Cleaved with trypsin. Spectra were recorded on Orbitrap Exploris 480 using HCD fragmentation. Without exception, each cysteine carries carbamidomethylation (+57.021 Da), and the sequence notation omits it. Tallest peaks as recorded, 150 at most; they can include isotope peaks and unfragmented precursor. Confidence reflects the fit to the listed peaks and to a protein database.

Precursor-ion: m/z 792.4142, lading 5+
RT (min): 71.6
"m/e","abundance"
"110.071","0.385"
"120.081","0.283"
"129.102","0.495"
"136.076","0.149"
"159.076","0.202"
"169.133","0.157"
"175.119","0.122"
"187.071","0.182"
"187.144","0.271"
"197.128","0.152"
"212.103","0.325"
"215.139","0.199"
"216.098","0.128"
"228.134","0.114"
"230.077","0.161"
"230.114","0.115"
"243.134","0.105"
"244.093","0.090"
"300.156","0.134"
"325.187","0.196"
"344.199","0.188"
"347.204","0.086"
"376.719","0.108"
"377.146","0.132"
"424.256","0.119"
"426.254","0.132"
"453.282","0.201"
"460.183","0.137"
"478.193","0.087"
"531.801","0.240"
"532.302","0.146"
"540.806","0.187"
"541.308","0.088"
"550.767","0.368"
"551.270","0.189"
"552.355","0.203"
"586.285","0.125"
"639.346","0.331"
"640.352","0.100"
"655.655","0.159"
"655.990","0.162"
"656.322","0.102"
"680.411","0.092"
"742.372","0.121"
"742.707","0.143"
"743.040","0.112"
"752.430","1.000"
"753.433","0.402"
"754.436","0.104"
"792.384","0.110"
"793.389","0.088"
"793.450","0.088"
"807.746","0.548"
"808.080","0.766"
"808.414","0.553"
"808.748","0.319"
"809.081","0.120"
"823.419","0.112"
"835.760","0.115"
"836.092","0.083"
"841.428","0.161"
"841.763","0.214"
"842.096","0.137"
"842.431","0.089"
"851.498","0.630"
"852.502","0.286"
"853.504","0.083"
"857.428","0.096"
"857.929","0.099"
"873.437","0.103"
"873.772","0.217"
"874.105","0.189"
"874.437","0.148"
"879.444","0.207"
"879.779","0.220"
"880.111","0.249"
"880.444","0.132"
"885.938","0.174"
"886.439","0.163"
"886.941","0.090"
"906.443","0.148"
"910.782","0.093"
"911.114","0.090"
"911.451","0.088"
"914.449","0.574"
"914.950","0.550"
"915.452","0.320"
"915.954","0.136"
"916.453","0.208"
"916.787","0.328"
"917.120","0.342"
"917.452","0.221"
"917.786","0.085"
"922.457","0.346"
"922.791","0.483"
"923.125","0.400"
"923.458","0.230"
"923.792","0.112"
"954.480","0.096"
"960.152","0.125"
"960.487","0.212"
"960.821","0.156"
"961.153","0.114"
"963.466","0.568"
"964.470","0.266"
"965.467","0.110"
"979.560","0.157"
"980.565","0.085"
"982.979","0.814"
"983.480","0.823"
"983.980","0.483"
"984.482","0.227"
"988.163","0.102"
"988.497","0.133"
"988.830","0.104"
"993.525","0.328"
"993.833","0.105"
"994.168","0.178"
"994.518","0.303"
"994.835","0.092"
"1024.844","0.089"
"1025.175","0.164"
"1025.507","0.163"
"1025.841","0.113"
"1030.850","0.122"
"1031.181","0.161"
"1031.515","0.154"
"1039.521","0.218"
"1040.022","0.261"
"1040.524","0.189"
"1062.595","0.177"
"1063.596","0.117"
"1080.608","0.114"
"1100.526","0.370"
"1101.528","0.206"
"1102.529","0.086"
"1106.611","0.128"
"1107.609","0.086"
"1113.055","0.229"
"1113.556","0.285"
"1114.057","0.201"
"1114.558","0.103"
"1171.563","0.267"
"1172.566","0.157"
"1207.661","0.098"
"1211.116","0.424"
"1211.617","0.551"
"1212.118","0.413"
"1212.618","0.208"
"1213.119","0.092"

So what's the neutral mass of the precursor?
3957.035 Da, obtained as 5 × (m/z − 1.00728).

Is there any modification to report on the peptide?
No modification to report.

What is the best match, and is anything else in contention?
{"DAIKPNLVQTLENTPVFIHGGPFANIAHGCNSVVATR": "99%"}

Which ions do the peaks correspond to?
110.07 → immonium H
120.08 → immonium F
159.08 → a(2)
169.13 → PV-CO internal
175.12 → y(1)
187.07 → b(2)
187.14 → TL-CO internal
197.13 → PV internal
212.10 → PN internal
215.14 → TL internal
216.10 → NT internal
228.13 → NL internal
230.11 → QT internal
243.13 → LE internal
244.09 → EN internal
300.16 → b(3)
325.19 → PNL internal
344.20 → PVF internal
347.20 → y(3)
376.72 → b(7)²⁺
424.26 → PNLV internal
426.25 → b(8)²⁺
453.28 → IKPN internal
531.80 → b(10)-H2O²⁺
532.30 → b(10)-H2O²⁺ iso1
540.81 → b(10)²⁺
541.31 → b(10)²⁺ iso1
550.77 → y(10)²⁺
551.27 → y(10)²⁺ iso1
586.29 → y(11)²⁺
639.35 → b(6)
640.35 → b(6) iso1
655.66 → y(19)³⁺
655.99 → y(19)³⁺ iso1
656.32 → y(19)³⁺ iso2
742.37 → y(21)³⁺
742.71 → y(21)³⁺ iso1
743.04 → y(21)³⁺ iso2
752.43 → b(7)
753.43 → b(7) iso1
754.44 → b(7) iso2
807.75 → y(23)³⁺
808.08 → y(23)³⁺ iso1
808.41 → y(23)³⁺ iso2
808.75 → y(23)³⁺ iso3
841.43 → y(24)³⁺
841.76 → y(24)³⁺ iso1
842.10 → y(24)³⁺ iso2
842.43 → y(24)³⁺ iso3
851.50 → b(8)
852.50 → b(8) iso1
853.50 → b(8) iso2
857.43 → y(16)²⁺
857.93 → y(16)²⁺ iso1
879.44 → y(25)³⁺
879.78 → y(25)³⁺ iso1
880.11 → y(25)³⁺ iso2
880.44 → y(25)³⁺ iso3
885.94 → y(17)²⁺
886.44 → y(17)²⁺ iso1
886.94 → y(17)²⁺ iso2
906.44 → y(8)
914.45 → y(18)²⁺
914.95 → y(18)²⁺ iso1
915.45 → y(18)²⁺ iso2
915.95 → y(18)²⁺ iso3
922.46 → y(26)³⁺
922.79 → y(26)³⁺ iso1
923.13 → y(26)³⁺ iso2
923.46 → y(26)³⁺ iso3
960.15 → y(27)³⁺
960.49 → y(27)³⁺ iso1
960.82 → y(27)³⁺ iso2
961.15 → y(27)³⁺ iso3
963.47 → y(9)
964.47 → y(9) iso1
965.47 → y(9) iso2
979.56 → b(9)
980.57 → b(9) iso1
982.98 → y(19)²⁺
983.48 → y(19)²⁺ iso1
983.98 → y(19)²⁺ iso2
984.48 → y(19)²⁺ iso3
993.83 → y(28)³⁺
994.17 → y(28)³⁺ iso1
1039.52 → y(20)²⁺
1040.02 → y(20)²⁺ iso1
1040.52 → y(20)²⁺ iso2
1062.60 → b(10)-H2O
1063.60 → b(10)-H2O iso1
1080.61 → b(10)
1100.53 → y(10)
1101.53 → y(10) iso1
1102.53 → y(10) iso2
1113.06 → y(21)²⁺
1113.56 → y(21)²⁺ iso1
1114.06 → y(21)²⁺ iso2
1114.56 → y(21)²⁺ iso3
1171.56 → y(11)
1172.57 → y(11) iso1
1211.12 → y(23)²⁺
1211.62 → y(23)²⁺ iso1
1212.12 → y(23)²⁺ iso2
1212.62 → y(23)²⁺ iso3
Looks chimeric with: NDFTIGIVDDVTFK/2 at m/z 792.40, with b(2) 230.08, b(3) 377.15, b(4) 478.19, y(7) 823.42, y(9) 993.53, y(10) 1106.61, y(11) 1207.66